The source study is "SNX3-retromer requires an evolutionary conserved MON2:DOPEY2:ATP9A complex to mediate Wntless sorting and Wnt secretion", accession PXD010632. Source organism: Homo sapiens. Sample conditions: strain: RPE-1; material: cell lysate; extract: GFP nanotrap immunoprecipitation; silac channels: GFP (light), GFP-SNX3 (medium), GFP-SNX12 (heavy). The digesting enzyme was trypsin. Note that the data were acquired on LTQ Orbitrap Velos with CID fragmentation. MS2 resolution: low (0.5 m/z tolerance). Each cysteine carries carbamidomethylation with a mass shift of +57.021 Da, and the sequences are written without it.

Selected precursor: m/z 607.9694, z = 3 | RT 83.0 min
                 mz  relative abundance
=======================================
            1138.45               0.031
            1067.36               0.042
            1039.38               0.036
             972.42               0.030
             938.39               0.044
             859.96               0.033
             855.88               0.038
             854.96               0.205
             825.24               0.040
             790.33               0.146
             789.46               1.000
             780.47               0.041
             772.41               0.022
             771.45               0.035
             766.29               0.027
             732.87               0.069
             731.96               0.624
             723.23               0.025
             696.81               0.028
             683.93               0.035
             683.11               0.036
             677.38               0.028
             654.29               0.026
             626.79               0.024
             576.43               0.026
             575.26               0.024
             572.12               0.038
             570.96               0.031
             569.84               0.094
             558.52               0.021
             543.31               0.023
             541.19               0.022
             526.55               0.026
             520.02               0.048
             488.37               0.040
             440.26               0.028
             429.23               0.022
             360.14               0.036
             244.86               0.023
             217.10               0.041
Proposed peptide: IMDPNIVGSEHYDVAR[+6.0201]
Estimated probability: 0.99
Chemical formula: C72[13C]6H122N22O26S; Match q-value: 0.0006; Neutral mass: 1820.886 Da; Order not fixed by the main ion series: P4-I6, G8-R16
Matched peaks:
217.10: a2
244.86: b2
360.14: b3
569.84: y10²⁺
731.96: y13²⁺
789.46: y14²⁺
854.96: y15²⁺
1039.38: y9
1138.45: y10